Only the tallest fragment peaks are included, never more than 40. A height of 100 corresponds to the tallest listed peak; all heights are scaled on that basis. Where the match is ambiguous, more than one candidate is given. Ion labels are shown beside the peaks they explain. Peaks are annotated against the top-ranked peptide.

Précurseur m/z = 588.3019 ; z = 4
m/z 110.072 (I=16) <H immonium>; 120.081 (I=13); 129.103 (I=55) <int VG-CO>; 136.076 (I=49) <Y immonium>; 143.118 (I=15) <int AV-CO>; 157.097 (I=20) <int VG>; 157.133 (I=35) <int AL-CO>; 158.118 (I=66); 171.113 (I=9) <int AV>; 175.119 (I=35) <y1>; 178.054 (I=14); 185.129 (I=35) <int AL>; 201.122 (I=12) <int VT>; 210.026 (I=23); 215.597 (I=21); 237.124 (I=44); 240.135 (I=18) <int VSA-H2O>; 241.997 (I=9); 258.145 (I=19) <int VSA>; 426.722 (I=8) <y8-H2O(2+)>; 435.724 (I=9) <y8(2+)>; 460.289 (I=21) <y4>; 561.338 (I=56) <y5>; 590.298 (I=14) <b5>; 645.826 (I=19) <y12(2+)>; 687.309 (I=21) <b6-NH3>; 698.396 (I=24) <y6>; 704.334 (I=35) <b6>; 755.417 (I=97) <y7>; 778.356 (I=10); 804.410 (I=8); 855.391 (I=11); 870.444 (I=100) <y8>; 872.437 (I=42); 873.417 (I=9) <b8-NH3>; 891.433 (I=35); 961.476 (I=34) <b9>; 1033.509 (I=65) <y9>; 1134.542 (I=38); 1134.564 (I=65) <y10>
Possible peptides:
1) [Delta:H(2)C(2)]-KYSQGNVSAVGVTYDGHTALTR - tentative, 40%

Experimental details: The protease here was trypsin. The measurements were made on Q Exactive HF.